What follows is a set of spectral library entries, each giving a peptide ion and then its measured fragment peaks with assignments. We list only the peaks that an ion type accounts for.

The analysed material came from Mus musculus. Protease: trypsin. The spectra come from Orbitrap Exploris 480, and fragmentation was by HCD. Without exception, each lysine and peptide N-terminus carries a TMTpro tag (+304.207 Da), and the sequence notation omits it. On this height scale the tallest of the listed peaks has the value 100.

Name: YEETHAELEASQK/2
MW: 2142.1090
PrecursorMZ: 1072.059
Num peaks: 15
451.319 53 y1
597.319 87 b2
666.410 61 y3
698.363 46 a3
726.362 94 b3
737.448 43 y4
773.867 46 b11-H2O++
827.408 52 b4
866.487 63 y5
964.467 61 b5
979.570 68 y6
1035.503 59 b6
1164.546 100 b7
1277.634 69 b8
1406.674 45 b9
Probability correct: 0.99